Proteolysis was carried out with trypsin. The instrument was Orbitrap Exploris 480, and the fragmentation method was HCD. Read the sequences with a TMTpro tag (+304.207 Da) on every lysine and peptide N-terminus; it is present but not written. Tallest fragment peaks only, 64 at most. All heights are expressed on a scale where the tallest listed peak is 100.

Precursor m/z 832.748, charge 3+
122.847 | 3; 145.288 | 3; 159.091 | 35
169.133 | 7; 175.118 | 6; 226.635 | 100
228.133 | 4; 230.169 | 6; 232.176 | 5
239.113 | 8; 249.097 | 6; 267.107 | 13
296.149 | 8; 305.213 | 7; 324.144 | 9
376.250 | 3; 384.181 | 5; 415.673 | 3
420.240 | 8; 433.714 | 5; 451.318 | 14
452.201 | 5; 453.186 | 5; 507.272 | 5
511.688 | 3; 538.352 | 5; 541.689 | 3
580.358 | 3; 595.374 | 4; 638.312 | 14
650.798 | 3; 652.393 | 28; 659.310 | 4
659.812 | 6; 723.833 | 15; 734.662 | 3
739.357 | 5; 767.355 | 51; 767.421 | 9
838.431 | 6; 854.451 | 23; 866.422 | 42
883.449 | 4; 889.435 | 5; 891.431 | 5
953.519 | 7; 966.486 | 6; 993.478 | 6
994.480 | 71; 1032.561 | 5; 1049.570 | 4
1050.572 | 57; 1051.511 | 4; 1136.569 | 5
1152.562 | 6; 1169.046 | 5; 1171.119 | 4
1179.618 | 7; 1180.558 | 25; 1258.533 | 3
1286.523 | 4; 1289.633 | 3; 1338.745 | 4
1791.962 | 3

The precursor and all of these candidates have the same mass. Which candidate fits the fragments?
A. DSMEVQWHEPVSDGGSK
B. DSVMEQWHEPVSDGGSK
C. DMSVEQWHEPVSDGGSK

A, namely DSMEVQWHEPVSDGGSK. A count of matched b and y ions gives 18 for A, 16 for B and 16 for C.

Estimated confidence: 99%
Fragment ions: 159.091: imm. W | 228.133: int VQ | 239.113: int HE-28 | 249.097: int HE-18 | 267.107: int HE | 296.149: int WH-28 | 305.213: intact tag | 324.144: int WH | 420.240: b1 | 451.318: y1 | 452.201: int QWH | 453.186: int WHE | 507.272: b2 | 538.352: y2 | 595.374: y3 | 638.312: b3 | 650.798: b8-17^2 | 652.393: y4 | 659.310: b8^2 | 723.833: b9^2 | 739.357: a4 | 767.355: b4 | 767.421: y5 | 838.431: a5 | 854.451: y6 | 866.422: b5 | 953.519: y7 | 966.486: a6 | 994.480: b6 | 1032.561: y8-18 | 1050.572: y8 | 1152.562: a7 | 1179.618: y9 | 1180.558: b7